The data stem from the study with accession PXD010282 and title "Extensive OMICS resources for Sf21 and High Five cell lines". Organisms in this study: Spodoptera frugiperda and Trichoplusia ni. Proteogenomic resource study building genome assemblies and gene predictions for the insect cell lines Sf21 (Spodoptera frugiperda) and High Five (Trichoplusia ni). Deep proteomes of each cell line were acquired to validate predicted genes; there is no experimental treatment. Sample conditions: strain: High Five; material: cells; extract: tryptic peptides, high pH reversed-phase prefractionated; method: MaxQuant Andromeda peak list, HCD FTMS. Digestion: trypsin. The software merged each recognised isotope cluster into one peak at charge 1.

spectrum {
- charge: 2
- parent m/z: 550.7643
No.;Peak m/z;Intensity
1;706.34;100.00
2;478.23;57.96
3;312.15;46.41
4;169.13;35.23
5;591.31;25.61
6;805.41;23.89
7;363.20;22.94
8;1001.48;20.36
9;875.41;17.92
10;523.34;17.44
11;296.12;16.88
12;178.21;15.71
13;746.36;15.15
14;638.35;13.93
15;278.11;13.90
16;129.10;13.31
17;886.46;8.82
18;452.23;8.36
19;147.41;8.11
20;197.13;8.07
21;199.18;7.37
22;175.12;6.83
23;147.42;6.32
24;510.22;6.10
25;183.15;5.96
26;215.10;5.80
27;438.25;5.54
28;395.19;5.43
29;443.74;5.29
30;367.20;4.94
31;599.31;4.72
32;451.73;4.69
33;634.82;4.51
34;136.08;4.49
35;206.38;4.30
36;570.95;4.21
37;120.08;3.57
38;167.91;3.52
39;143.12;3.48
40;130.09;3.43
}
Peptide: (-17.03)-QSPVDIDTSR, probability 99%
PTMs: cyclisation to pyroglutamate on the N-terminus
Error: -0.5 ppm
Backbone bonds with an ion: 7 of 9
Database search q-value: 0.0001
Residues the ladder does not order: Q1-S2, T8-S9
What each peak is:
169.13  int. PV-CO
175.12  y1
197.13  int. PV
215.10  int. VD
278.11  b3-H2O
296.12  b3
312.15  int. PVD
363.20  y3
367.20  a4
395.19  b4
451.73  y8^2+
478.23  y4
510.22  b5
591.31  y5
706.34  y6
805.41  y7